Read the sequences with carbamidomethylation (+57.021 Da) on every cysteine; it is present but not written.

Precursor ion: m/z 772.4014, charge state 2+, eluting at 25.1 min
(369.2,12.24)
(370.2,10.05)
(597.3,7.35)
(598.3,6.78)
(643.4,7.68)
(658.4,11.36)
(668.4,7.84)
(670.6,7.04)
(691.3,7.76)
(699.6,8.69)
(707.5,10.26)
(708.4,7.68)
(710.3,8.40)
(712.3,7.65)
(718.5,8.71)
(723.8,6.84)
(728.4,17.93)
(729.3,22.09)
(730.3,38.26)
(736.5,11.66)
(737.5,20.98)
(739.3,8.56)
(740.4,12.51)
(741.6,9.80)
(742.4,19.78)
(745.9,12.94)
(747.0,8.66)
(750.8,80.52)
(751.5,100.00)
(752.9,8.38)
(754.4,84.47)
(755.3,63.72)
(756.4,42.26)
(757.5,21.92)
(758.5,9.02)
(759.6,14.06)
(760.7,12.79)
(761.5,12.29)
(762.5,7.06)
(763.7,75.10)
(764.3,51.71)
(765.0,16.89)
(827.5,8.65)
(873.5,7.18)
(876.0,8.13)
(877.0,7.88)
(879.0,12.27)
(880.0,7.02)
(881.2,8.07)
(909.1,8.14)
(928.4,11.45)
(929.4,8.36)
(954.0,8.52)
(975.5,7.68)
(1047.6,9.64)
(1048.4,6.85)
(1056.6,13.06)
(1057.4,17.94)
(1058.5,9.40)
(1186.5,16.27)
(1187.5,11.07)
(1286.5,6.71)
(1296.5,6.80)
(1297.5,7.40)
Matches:
1) (carb)-SKVEETTEHLVTK [25%]
2) something else [75%]
Precursor neutral mass: 1542.788 Da
Assigned peaks: p-H2O^2 = 763.7 | p-NH3^2 = 764.3 | y(9) = 1057.4 | y(10) = 1186.5 | y(8) = 928.4 | y(10) iso1 = 1187.5 | y(12)^2 = 707.5 | y(9) iso1 = 1058.5 | y(7) = 827.5 | y(11)^2 = 643.4 | y(5) = 597.3 | b(11) = 1296.5

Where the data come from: Derived from Homo sapiens. Sample conditions: strain: HEK293; material: cells; genotype: stable BZW2 expression; extract: anti-FLAG immunoprecipitation. Peptides were produced with trypsin as the protease. The instrument in this experiment was Orbitrap Fusion; ions were fragmented by CID. Fragments were measured at unit resolution, so match them within 0.5 m/z.